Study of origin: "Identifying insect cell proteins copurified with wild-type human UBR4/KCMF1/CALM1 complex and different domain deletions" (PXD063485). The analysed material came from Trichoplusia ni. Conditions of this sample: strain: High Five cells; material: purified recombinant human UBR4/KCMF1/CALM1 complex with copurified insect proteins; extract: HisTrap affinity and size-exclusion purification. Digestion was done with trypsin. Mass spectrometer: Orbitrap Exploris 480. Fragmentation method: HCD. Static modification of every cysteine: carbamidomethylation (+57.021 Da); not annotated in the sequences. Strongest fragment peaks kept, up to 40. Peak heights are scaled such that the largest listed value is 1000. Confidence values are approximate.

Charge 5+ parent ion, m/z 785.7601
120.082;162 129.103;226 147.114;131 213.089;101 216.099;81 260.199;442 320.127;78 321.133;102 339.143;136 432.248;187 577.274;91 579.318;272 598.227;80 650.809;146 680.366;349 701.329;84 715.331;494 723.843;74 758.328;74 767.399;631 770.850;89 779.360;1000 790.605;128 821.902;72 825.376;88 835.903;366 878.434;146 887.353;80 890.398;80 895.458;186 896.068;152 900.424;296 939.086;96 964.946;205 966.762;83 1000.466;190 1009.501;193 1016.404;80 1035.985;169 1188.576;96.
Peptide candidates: {"SNHGSDASLRQFEQLEEAAKDCPDETNQSTFGDIK": "99%"}
Modifications: only the fixed ones; Monoisotopic mass: 3923.7504 Da; Precursor mass error: +3.5 ppm; Matched intensity: 89%; Bonds covered: 22 of 34; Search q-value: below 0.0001; Source protein: Kinesin-like protein KIF20B isoform X1 (LOC113499871, A0A7E5W7P1); Location: 1012-1046; Taxon: Trichoplusia ni; Observed mass: 3923.764 Da; Order not fixed by the main ion series: S1-H3, G4-D6, A7-Q11, K20-C22, P23-D24, G32-D33
Annotated peaks:
779.360  b14^2
767.399  y7
715.331  b13^2
260.199  y2
835.903  b15^2
680.366  y6
900.424  b16^2
579.318  y5
129.103  y1-H2O
964.946  b17^2
1009.501  y9
1000.466  b18^2
432.248  y4
895.458  y8
1035.985  b19^2
120.082  imm. F
896.068  b24^3
650.809  b12^2
878.434  y8-NH3
339.143  b3
147.114  y1
321.133  b3-H2O
213.089  internal PD
939.086  b25^3
577.274  b11^2
770.850  b14-NH3^2
825.376  b22^3
216.099  internal TN
598.227  b6
320.127  internal FGD